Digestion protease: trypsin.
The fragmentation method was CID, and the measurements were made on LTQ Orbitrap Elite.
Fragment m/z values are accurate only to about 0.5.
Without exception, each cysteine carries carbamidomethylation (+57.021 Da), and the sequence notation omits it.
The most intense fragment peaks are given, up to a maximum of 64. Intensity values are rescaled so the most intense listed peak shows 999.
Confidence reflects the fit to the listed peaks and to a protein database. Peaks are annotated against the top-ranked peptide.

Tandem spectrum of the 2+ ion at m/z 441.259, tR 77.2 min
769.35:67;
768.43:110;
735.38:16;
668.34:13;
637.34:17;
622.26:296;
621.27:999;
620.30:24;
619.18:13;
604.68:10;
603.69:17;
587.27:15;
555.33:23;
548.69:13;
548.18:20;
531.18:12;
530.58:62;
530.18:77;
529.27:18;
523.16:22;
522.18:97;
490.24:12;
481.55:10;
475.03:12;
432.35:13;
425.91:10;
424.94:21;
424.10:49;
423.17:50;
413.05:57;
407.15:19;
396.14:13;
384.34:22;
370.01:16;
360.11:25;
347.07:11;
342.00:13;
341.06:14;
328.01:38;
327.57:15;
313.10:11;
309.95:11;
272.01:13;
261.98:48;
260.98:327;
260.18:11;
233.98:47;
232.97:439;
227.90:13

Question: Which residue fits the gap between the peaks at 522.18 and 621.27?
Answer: Taking the difference yields 99.09, in agreement with valine (V), residue mass 99.07.

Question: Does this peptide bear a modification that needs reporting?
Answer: No, none to report.

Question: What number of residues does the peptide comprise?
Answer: The peptide is 7 residues long.

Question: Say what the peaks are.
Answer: 232.97 (a2), 260.98 (b2), 360.11 (b3), 522.18 (y4), 523.16 (y4 isotope), 621.27 (y5), 622.26 (b5), 768.43 (y6), 769.35 (y6 isotope)

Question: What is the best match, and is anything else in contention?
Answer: LFVDFIK, probability 99%

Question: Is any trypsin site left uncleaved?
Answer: There are none.

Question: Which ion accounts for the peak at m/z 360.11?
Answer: The identity of the m/z 360.11 peak is b3: the first 3 residues (LFV), charge 1+.

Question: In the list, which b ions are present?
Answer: b2, b3 and b5.